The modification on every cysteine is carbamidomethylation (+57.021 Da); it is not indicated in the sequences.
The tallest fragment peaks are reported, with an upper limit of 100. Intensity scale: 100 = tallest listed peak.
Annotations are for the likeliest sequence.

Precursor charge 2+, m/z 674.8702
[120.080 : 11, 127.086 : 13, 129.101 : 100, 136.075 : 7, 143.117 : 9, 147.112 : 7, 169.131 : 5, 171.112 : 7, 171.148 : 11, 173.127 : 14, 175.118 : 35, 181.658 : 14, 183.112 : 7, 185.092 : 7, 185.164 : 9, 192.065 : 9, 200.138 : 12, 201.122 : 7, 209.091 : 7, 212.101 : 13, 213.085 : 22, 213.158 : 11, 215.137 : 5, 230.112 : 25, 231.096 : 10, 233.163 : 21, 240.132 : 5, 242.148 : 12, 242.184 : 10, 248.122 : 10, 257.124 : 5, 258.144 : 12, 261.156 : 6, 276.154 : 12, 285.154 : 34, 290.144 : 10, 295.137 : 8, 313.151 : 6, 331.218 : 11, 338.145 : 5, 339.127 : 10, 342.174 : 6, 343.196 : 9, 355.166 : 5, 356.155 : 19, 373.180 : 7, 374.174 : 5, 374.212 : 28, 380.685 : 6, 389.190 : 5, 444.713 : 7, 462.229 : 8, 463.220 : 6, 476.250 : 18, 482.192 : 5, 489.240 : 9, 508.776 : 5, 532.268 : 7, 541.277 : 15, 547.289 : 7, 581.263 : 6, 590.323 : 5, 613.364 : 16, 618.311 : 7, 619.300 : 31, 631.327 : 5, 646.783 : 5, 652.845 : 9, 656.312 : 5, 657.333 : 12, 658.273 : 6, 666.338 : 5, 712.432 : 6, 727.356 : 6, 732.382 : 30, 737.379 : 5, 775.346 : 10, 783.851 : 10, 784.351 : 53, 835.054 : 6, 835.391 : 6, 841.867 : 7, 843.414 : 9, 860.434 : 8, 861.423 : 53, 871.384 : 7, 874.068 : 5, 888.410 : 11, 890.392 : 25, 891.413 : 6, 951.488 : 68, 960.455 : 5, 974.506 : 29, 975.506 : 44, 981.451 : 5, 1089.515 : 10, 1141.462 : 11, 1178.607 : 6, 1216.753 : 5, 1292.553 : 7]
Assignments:
- y1 +R, 175.118
- y5, 541.277
- y6 +D, 656.312
- y9 +PVV, 951.488
- y9++, 476.250
- y11 +NI, 1178.607
- b2 +GI, 171.112
- b3 +N, 285.154
- b10++, 508.776
- a2, 143.117
Suggested sequence: GINIPVVDHATGR
Match confidence: 0.99
Alternative assignments: none in contention
Mods: none
Backbone bonds with an ion: 7 of 12
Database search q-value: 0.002
Order not fixed by the main ion series: G1-I2, P5-V7, H9-A10, T11-G12

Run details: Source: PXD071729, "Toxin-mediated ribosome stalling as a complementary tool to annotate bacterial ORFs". Sample: Mycobacterium tuberculosis H37Rv. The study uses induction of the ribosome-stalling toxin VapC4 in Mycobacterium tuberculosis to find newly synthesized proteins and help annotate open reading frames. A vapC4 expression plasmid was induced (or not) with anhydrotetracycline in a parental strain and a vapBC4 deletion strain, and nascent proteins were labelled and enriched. The digesting enzyme was trypsin. Acquired on Orbitrap Eclipse.